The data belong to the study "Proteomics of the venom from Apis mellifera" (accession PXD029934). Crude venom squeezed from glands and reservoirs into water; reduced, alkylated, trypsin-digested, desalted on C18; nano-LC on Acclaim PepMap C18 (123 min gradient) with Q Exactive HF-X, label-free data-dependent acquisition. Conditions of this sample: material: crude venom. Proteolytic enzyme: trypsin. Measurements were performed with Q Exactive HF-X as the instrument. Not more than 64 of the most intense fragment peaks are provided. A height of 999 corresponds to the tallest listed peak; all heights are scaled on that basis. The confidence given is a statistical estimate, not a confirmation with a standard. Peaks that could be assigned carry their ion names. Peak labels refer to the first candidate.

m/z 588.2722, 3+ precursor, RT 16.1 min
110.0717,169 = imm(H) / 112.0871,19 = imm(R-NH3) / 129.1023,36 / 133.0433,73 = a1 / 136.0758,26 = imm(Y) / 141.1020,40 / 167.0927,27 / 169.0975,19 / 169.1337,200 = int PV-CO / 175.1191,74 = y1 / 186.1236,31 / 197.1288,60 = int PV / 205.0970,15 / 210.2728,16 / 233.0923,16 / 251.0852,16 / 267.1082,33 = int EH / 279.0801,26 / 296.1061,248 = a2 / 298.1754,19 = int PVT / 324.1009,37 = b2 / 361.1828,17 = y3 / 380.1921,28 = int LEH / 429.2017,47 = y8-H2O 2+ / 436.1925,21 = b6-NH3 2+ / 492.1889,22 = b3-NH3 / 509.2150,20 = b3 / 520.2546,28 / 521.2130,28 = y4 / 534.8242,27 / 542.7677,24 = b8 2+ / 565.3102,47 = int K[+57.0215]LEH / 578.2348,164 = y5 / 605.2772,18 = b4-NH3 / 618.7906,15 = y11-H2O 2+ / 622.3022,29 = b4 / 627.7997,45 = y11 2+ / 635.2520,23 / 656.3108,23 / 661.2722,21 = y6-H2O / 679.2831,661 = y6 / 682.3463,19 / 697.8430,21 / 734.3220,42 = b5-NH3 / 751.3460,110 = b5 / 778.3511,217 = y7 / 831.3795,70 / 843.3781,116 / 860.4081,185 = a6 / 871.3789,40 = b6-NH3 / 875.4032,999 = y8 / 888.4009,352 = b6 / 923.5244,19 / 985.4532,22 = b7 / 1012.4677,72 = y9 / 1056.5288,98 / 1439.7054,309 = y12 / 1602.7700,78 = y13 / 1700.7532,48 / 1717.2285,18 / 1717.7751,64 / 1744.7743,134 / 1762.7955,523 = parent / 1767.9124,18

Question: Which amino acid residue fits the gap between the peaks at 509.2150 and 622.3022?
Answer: Gap: 113.0872 | Match: leucine or isoleucine (L/I) | Residue mass: 113.0841

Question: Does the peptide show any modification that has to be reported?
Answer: Yes. Mods: carbamidomethylation on C1, carbamidomethylation on K3 and carbamidomethylation on C11.

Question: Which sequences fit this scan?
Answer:
#1 C[+57.0215]YK[+57.0215]LEHPVTGC[+57.0215]GER | strong

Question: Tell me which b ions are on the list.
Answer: b2, b3, b4, b5, b6, b7 and b8.